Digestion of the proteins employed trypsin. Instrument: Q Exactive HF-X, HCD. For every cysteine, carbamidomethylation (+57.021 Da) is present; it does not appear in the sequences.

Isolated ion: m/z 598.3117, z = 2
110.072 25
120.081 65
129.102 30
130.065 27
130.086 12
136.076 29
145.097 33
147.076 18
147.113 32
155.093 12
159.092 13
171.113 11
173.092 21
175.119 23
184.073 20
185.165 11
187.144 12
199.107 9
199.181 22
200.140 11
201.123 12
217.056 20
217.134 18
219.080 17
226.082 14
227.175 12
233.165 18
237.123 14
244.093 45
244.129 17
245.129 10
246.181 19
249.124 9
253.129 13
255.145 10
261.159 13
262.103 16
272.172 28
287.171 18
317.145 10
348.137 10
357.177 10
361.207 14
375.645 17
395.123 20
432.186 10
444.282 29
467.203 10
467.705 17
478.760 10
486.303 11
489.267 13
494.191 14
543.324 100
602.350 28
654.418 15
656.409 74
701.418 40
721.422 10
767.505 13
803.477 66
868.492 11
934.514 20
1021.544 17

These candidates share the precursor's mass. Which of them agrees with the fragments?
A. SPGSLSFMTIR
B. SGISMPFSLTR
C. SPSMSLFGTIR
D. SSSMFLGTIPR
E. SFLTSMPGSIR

D
Matched fragment ions of the b and y series: 1 for A, 1 for B, 1 for C, 9 for D and 1 for E.

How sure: 99%
Fragment assignments:
120.081: imm(F)
147.076: a2
175.119: y1
244.093: b3-H2O
255.145: y2-NH3
262.103: b3
272.172: y2
486.303: y4
543.324: y5
656.409: y6
803.477: y7
934.514: y8
1021.544: y9